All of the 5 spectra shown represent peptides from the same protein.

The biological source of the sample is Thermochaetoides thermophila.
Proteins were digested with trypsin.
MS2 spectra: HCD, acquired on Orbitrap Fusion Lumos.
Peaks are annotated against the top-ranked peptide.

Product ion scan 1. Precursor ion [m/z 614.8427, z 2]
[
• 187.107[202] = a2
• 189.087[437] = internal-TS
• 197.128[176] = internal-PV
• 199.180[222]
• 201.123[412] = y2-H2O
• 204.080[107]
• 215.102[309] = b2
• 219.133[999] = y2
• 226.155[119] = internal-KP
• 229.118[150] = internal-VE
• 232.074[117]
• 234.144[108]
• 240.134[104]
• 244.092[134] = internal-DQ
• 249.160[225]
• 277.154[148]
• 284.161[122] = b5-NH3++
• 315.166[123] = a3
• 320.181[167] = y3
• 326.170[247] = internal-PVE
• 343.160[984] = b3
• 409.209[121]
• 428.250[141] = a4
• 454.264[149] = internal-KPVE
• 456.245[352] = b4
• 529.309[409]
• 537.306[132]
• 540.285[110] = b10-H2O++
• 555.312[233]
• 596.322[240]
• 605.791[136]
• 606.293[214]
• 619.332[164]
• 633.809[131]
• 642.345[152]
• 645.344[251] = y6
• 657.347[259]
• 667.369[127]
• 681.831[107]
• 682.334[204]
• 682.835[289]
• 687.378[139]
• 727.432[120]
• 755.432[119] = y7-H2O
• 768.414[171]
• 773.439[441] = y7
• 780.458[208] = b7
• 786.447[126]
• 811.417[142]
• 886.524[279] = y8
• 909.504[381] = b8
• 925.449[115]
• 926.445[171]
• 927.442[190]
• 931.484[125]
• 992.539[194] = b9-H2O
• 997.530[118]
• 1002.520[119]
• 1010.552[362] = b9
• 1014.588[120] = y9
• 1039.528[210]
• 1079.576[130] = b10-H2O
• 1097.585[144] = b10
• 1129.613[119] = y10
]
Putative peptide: VDQIKPVETSL, 0.99

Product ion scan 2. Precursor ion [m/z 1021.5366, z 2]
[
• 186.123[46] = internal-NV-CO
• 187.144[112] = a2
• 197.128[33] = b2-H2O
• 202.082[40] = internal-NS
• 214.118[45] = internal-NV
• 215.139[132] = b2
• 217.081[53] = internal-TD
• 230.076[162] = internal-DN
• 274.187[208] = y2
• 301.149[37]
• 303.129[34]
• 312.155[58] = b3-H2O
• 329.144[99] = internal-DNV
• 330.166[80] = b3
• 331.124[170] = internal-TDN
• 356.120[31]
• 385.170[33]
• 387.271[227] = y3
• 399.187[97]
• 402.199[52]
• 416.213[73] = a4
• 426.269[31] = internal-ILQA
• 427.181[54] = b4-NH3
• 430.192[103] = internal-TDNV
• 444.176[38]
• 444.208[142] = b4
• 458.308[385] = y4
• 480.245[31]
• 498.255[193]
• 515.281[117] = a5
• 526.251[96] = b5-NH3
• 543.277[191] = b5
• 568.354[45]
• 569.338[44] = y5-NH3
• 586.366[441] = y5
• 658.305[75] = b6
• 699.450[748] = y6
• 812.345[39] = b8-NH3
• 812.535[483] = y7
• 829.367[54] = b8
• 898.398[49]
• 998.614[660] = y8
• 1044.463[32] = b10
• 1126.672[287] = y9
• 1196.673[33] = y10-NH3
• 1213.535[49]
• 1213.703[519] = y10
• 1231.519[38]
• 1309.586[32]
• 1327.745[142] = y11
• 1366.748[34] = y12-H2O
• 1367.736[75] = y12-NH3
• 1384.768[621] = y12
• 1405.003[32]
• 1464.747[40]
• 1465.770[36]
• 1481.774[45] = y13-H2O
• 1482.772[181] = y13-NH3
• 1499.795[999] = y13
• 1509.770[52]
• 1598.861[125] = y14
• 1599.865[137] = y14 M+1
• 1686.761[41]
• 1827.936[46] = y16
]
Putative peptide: LTDNVDGNSQWILQALVR, 0.99

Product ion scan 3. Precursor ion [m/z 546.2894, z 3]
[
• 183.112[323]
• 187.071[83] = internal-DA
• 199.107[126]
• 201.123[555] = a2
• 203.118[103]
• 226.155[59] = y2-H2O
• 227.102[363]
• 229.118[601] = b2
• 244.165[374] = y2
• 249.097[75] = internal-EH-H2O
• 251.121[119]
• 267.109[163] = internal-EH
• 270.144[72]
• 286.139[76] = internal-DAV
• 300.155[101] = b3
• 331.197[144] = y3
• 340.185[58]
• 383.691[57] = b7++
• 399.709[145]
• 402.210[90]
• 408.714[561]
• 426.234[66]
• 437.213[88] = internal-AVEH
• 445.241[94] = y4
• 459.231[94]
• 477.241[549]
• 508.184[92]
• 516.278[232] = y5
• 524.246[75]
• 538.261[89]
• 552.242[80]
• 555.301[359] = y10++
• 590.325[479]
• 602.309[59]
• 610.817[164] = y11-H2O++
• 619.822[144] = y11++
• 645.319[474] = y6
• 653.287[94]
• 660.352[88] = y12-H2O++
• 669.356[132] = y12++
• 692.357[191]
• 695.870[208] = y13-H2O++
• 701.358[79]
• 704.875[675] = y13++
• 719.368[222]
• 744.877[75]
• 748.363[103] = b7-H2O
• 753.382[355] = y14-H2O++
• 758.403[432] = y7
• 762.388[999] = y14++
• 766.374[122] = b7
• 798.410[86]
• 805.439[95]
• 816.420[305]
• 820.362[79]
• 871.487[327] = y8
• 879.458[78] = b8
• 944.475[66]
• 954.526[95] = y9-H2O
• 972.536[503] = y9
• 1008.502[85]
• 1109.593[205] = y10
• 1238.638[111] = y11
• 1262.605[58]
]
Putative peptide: LDAVEHTLLEANSPK, 0.99

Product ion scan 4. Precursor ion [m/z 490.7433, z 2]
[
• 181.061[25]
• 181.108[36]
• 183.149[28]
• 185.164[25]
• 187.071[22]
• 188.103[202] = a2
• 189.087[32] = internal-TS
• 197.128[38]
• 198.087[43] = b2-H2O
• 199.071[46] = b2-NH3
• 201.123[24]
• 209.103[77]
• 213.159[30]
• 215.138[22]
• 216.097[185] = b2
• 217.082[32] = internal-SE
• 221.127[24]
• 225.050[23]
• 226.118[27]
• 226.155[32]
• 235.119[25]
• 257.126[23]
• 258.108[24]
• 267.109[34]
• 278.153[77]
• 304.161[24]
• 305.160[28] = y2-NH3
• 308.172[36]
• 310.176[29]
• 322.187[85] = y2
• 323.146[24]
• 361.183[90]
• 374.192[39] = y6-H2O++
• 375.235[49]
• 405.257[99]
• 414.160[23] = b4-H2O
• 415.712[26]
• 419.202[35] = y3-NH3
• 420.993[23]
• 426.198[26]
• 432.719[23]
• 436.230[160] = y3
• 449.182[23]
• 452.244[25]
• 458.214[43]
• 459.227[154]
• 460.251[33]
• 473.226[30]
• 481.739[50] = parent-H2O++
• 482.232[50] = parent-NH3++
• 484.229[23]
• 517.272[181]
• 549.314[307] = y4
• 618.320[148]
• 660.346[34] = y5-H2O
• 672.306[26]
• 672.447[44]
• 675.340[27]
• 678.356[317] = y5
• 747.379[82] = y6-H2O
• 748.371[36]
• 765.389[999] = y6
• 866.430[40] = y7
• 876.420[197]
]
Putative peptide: NTSELNFR, 0.99

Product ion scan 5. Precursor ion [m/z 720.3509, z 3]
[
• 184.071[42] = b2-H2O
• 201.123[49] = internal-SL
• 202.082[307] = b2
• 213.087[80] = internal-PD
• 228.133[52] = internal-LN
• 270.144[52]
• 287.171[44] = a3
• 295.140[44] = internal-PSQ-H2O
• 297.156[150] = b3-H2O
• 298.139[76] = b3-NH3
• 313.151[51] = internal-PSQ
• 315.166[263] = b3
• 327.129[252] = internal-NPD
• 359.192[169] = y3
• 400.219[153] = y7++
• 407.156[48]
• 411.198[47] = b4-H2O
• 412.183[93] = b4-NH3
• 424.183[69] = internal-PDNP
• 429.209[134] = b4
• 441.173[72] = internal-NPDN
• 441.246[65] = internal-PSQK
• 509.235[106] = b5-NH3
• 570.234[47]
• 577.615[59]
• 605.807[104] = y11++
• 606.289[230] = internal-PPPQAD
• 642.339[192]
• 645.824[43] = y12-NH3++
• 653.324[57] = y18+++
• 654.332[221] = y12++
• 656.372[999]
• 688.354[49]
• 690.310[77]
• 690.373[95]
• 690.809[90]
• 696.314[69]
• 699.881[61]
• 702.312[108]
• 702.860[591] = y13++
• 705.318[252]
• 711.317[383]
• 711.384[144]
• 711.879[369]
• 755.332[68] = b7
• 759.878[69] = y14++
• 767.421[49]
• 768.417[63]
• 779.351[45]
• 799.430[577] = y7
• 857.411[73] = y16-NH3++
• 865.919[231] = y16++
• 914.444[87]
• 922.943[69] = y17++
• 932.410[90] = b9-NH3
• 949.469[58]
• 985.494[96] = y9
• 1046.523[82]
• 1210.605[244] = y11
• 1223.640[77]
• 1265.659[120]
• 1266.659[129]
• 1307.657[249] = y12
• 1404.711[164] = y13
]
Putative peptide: NSLNPDNPPPQADPSQKPDK, 0.99

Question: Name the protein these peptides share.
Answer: Mitochondrial exoribonuclease II-like protein (CTHT_0059740, G0SEU5, Chaetomium thermophilum).

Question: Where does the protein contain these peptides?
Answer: NTSELNFR (165-172), LDAVEHTLLEANSPK (789-803), NSLNPDNPPPQADPSQKPDK (958-977), LTDNVDGNSQWILQALVR (1004-1021), VDQIKPVETSL (1116-1126).

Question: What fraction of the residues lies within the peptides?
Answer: Sequence coverage is 6% (72 of 1126 residues).